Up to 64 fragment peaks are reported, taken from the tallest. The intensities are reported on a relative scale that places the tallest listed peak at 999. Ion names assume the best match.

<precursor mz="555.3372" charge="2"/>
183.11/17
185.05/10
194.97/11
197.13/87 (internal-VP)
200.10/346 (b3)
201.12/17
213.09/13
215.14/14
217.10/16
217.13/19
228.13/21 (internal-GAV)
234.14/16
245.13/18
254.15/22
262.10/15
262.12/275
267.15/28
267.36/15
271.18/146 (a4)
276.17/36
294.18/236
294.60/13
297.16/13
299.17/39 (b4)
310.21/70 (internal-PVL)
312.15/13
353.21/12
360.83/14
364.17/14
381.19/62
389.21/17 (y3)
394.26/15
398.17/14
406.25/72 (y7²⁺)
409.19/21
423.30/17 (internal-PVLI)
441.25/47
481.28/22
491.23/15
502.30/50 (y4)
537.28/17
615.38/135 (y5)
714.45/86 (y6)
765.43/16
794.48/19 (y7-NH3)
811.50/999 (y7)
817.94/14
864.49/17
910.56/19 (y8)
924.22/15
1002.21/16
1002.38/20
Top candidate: AGAVPVLIVDR
Posterior probability: 99%
Molecular formula: C50H88N14O14
Precursor error: -0.5 ppm
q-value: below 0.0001
Protein match: Probable molybdenum cofactor guanylyltransferase (mobBA, Q8KCT0)
Species: Chlorobaculum tepidum
Order taken from the database: A1-A3, V9-R11

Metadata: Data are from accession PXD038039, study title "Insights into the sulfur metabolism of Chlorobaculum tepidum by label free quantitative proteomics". The analysed material came from Chlorobaculum tepidum TLS. Sample details: material: whole cell lysate; time: 20 hours post incubation. The proteins had been digested by trypsin. The method of fragmentation was HCD.